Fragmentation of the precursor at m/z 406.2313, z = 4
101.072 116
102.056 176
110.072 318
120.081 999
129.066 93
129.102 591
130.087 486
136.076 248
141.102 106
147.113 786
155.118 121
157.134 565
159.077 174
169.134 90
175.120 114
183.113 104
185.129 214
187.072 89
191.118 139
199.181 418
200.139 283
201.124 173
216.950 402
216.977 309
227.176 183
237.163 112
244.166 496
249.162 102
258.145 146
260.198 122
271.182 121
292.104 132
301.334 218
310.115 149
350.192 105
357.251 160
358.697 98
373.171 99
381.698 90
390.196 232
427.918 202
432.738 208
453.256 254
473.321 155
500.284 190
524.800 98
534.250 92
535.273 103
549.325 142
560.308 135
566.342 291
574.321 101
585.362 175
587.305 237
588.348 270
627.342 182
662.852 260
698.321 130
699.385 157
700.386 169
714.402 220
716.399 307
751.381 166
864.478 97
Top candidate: ALIAARHLSDAINEK
Estimated confidence: confident
Mods: none | Bonds covered: 6 of 14 | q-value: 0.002 | Protein match: Mitochondrial inner membrane m-AAA protease component AFG3L2 (Afg3l2, Q8JZQ2) | Protein positions: 528-542 | Protein's organism: Mus musculus | Residues whose order the peaks leave open: A1-L2, A5-D10, A11-I12, N13-E14
Explained peaks:
* 102.056 = immonium E
* 110.072 = immonium H
* 129.102 = y1-H2O
* 130.087 = y1-NH3
* 147.113 = y1
* 157.134 = a2
* 185.129 = b2
* 258.145 = y2-H2O
* 373.171 = y3-NH3
* 390.196 = y3
* 524.800 = b10 2+
* 574.321 = y5
* 627.342 = y11 2+
* 662.852 = y12 2+

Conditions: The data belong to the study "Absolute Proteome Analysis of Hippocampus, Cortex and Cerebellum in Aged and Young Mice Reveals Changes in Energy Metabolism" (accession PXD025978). Species: Mus musculus. Experimental condition: strain: C57BL/10J; extract: SDS lysate, MED FASP LysC and trypsin digest. The proteins were cleaved with trypsin. Data were collected with HCD fragmentation on Q Exactive HF.